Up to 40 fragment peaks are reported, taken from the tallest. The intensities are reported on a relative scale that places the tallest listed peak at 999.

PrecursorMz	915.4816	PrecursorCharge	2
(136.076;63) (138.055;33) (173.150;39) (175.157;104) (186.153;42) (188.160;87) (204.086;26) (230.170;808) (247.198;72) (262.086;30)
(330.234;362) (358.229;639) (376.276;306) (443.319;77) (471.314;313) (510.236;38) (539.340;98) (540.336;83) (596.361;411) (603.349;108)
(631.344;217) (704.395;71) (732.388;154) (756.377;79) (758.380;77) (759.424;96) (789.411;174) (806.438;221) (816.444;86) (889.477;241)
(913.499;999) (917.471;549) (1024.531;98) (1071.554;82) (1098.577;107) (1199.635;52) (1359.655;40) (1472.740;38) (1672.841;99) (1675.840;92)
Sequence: (+229.16)-QLC(+57.02)TGQPGYGYK(+229.16) [0.99]
Error: -3.3 ppm
Intensity explained: 85%
Backbone bonds with an ion: 11 of 11
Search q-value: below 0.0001
Protein's organism: Danio rerio
Neutral mass: 1828.949 Da
Residues the ladder does not order: none
Labelled peaks:
y1 376.276
y2 539.340
y3 596.361
y4 759.424
y5 816.444
y6 913.499
y8 1098.577
y9 1199.635
y10 1359.655
y11 1472.740
b1 358.229
b2 471.314
b3 631.344
b4 732.388
b5 789.411
b6 917.471
b8 1071.554
y7-17 1024.531
a1 330.234
a2 443.319
a3 603.349
a4 704.395
a6 889.477
internal C(+57.02)T 262.086
Imm-Y 136.076
whole tag 230.170

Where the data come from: Species: Danio rerio. Sample details: material: testis; time: 21 days exposure. The digest was prepared with trypsin. Run on Q Exactive.